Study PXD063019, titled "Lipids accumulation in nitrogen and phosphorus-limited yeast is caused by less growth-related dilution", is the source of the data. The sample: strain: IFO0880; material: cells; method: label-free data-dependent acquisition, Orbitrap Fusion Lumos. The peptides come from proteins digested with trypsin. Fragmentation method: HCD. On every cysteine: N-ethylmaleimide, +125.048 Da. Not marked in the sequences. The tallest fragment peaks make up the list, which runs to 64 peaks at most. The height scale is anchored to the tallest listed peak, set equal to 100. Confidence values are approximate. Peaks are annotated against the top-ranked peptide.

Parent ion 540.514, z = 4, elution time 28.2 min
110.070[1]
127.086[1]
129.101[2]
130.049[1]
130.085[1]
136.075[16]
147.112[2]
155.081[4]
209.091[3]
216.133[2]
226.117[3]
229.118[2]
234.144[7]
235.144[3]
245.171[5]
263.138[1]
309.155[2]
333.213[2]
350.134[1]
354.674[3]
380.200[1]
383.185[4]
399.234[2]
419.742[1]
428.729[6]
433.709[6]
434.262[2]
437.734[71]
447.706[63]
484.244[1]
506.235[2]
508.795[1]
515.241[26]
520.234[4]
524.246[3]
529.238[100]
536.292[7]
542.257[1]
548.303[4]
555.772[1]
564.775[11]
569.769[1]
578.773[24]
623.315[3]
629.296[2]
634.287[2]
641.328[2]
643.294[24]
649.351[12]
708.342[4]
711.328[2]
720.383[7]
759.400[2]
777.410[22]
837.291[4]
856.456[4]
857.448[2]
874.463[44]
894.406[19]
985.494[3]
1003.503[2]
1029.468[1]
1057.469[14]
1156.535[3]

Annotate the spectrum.
110.070 = H immonium | 127.086 = internal PG-28 | 129.101 = y1-18 | 130.085 = y1-17 | 136.075 = Y immonium | 147.112 = y1 | 155.081 = internal PG | 216.133 = y2-18 | 226.117 = internal PGA | 229.118 = internal VE | 234.144 = y2 | 235.144 = internal YV-28 | 263.138 = internal YV | 333.213 = y3 | 350.134 = internal GEY | 354.674 = b6^2 | 380.200 = y8-18^2 | 383.185 = b7^2 | 399.234 = b3 | 428.729 = y9-18^2 | 434.262 = y4 | 437.734 = y9^2 | 447.706 = b8^2 | 520.234 = b9-18^2 | 529.238 = b9^2 | 536.292 = b4 | 542.257 = internal PGATNT | 548.303 = y5 | 569.769 = b10-18^2 | 578.773 = b10^2 | 634.287 = b11-18^2 | 643.294 = b11^2 | 649.351 = y6 | 708.342 = b6 | 711.328 = b13-18^2 | 720.383 = y7 | 759.400 = y8-18 | 777.410 = y8 | 856.456 = y9-18 | 874.463 = y9 | 894.406 = b8 | 985.494 = y10-18 | 1003.503 = y10 | 1029.468 = a9 | 1057.469 = b9 | 1156.535 = b10

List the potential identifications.
#1 RELHGDGEYVEPGATNTVSK: near certain, 99%

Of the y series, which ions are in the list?
y1, y2, y3, y4, y5, y6, y7, y8, y9 and y10.

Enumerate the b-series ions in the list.
b3, b4, b6, b7, b8, b9, b10 and b11.

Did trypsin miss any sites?
The count is 1, after R1.

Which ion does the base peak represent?
The identity of the m/z 529.238 peak is b9^2: the first 9 residues (RELHGDGEY), charge 2+.